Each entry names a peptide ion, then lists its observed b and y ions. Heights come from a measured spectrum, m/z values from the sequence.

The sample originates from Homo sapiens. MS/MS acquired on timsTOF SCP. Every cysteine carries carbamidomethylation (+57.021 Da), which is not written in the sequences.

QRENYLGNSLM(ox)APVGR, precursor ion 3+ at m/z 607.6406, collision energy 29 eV
428.262 976 <y4+>;
499.299 561 <y5+>;
528.253 447 <b4+>;
646.334 593 <y6+>;
691.316 886 <b5+>;
759.418 1000 <y7+>;
804.400 585 <b6+>;
861.421 545 <b7+>;
1062.496 406 <b9+>;
1175.580 610 <b10+>

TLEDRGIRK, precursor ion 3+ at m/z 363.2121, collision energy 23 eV
315.214 142 <y5++>;
344.182 288 <b3+>;
372.727 373 <y6++>;
437.249 413 <y7++>;
473.319 259 <y4+>;
493.791 1000 <y8++>

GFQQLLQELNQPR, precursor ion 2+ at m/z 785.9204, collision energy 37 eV
461.214 798 <b4+>;
574.298 667 <b5+>;
687.382 1000 <b6+>;
756.400 980 <y6+>;
884.458 232 <y7+>;
997.543 919 <y8+>

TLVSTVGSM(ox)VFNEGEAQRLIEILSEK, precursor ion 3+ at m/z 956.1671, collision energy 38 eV
215.139 539 <b2+>;
314.207 461 <b3+>;
401.239 481 <b4+>;
476.271 567 <y4+>;
502.287 356 <b5+>;
601.356 240 <b6+>;
658.377 236 <b7+>;
714.906 380 <y12++>;
718.398 43 <y6+>;
864.960 1000 <y15++>;
938.494 678 <y16++>;
991.513 428 <b10+>;
1061.546 471 <y18++>;
1105.062 486 <y19++>;
1277.147 471 <y23++>

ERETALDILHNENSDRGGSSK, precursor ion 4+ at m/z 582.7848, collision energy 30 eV
454.215 545 <y9++>;
518.736 644 <y10++>;
575.758 344 <y11++>;
587.278 71 <b5+>;
591.321 217 <y6+>;
644.287 1000 <y12++>;
700.362 285 <b6+>;
700.829 542 <y13++>;
793.380 36 <y8+>;
815.389 292 <b7+>;
928.473 233 <b8+>

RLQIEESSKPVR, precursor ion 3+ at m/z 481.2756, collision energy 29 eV
270.192 224 <b2+>;
293.687 401 <y5++>;
337.203 451 <y6++>;
371.240 1000 <y3+>;
398.251 659 <b3+>;
401.725 498 <y7++>;
466.246 465 <y8++>;
472.246 254 <b8++>;
499.335 482 <y4+>;
511.335 472 <b4+>;
522.788 475 <y9++>;
586.367 482 <y5+>;
634.354 468 <b11++>;
640.378 900 <b5+>;
643.359 104 <y11++>;
673.399 348 <y6+>;
769.420 324 <b6+>;
802.442 184 <y7+>;
856.452 254 <b7+>;
931.484 375 <y8+>;
943.484 251 <b8+>

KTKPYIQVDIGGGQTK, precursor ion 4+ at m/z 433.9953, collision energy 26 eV
248.160 792 <y2+>;
358.245 622 <b3+>;
366.226 1000 <b6++>;
376.219 822 <y3+>;
430.255 296 <b7++>;
433.241 489 <y4+>;
479.790 585 <b8++>;
490.262 748 <y5+>;
537.303 978 <b9++>;
547.283 822 <y6+>;
618.361 830 <b5+>;
660.367 629 <y7+>;
679.377 304 <b13++>;
731.445 771 <b6+>;
775.394 348 <y8+>;
859.504 771 <b7+>

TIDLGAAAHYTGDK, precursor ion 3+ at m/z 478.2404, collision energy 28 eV
319.161 700 <y3+>;
330.166 393 <b3+>;
360.669 396 <y6++>;
396.188 400 <y7++>;
420.209 411 <y4+>;
431.706 507 <y8++>;
467.225 407 <y9++>;
495.736 1000 <y10++>;
552.278 893 <y11++>;
583.272 722 <y5+>;
609.791 848 <y12++>;
666.333 159 <y13++>;
720.331 444 <y6+>;
791.368 415 <y7+>;
862.405 170 <y8+>;
933.442 189 <y9+>;
990.464 207 <y10+>